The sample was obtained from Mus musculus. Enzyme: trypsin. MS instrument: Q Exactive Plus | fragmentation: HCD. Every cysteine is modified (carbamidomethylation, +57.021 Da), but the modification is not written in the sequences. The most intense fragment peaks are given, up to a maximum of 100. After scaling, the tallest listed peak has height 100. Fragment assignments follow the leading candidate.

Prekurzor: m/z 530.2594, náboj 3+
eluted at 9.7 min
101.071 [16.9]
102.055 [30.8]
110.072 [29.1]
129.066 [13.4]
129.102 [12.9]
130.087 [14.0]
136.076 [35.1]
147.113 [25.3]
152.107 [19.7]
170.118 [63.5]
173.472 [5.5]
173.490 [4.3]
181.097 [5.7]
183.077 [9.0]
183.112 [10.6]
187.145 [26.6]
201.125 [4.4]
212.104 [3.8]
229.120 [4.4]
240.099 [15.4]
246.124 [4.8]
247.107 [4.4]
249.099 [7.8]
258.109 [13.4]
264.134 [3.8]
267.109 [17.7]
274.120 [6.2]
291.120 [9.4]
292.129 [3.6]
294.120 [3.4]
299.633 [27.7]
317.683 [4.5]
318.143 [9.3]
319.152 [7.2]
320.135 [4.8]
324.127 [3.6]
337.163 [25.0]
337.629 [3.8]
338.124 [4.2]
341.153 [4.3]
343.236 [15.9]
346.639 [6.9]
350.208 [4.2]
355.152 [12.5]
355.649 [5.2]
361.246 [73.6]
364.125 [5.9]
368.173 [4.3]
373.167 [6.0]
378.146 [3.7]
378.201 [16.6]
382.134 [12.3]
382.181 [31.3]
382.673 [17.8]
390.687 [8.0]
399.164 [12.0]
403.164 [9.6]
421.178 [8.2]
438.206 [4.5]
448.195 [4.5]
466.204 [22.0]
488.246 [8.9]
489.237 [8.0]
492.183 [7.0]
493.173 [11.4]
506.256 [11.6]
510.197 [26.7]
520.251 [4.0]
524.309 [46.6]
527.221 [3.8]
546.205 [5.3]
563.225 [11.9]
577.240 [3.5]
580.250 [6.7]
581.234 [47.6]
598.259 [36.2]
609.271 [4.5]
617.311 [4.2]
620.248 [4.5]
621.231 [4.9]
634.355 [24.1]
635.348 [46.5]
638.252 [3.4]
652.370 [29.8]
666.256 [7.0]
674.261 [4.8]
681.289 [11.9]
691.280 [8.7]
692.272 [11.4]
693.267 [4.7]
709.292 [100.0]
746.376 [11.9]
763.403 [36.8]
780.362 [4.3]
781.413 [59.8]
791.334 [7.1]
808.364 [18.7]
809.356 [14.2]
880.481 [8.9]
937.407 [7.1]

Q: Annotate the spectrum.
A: 147.113 -> y1, 361.246 -> y2, 524.309 -> y3, 652.370 -> y4, 781.413 -> y5, 880.481 -> y6, 337.163 -> b3, 466.204 -> b4, 581.234 -> b5, 291.120 -> b5^2+, 709.292 -> b6, 355.152 -> b6^2+, 808.364 -> b7, 937.407 -> b8, 129.102 -> y1-H2O, 130.087 -> y1-NH3, 343.236 -> y2-H2O, 634.355 -> y4-H2O, 635.348 -> y4-NH3, 763.403 -> y5-H2O, 183.077 -> b2-NH3, 319.152 -> b3-H2O, 320.135 -> b3-NH3, 448.195 -> b4-H2O, 563.225 -> b5-H2O, 691.280 -> b6-H2O, 692.272 -> b6-NH3, 346.639 -> b6-NH3^2+, 791.334 -> b7-NH3, 780.362 -> a7, 201.125 -> int(VE-CO), 229.120 -> int(VE), 240.099 -> int(EQ-H2O), 249.099 -> int(HE-H2O), 258.109 -> int(EQ), 264.134 -> int(QY-CO), 267.109 -> int(HE), 292.129 -> int(QY), 350.208 -> int(YK(hib)-CO), 364.125 -> int(HED-H2O), 378.201 -> int(YK(hib)), 382.134 -> int(HED), 510.197 -> int(QHED), 101.071 -> Q immonium, 102.055 -> E immonium, 110.072 -> H immonium, 136.076 -> Y immonium

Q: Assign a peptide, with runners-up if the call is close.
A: AQHEDQVEQYK(hib)K, strong, 90%

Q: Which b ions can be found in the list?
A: b3, b4, b5, b6, b7 and b8.

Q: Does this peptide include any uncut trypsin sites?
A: No missed sites.

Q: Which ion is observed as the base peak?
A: Ion b6 is the peak at m/z 709.292: the first 6 residues (AQHEDQ), charge 1+.

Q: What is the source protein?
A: Prelamin-A/C (Lmna, P48678), residues 250 to 261.